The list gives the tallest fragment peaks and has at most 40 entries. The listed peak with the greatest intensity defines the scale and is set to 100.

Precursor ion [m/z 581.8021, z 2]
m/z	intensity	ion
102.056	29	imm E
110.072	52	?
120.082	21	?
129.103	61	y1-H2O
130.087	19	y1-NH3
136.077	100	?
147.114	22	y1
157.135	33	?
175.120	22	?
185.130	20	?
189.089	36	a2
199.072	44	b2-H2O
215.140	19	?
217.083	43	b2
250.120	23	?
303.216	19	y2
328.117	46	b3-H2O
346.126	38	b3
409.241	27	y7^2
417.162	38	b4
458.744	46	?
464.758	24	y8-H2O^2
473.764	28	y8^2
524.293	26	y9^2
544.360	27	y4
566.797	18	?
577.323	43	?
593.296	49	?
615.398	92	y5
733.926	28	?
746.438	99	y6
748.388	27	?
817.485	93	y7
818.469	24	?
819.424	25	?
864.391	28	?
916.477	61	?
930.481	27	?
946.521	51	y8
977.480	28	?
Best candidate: DTEAMAQIRK
Match probability: 99%
Modified residues: none | Formula: C47H83N15O17S | Precursor mass error: +7.3 ppm | Bond coverage: 8 of 9 | Source protein: Nicotinate-nucleotide--dimethylbenzimidazole phosphoribosyltransferase (cobT, A0A8S0XBY8) | Residues: 26-35 | Species: Acididesulfobacillus acetoxydans | Order taken from the database: Q7-I8

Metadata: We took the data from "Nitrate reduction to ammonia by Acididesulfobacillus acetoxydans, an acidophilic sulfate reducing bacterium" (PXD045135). The sample was obtained from Acididesulfobacillus acetoxydans. Recorded for this sample: strain: DSM 29876; material: cells; medium: anoxic basal medium with glycerol and yeast extract; time: mid-exponential phase; treatment: sulfate as electron acceptor (20 mM sulfate). For digestion, trypsin was used. Recorded with HCD fragmentation (instrument: Orbitrap Exploris 480).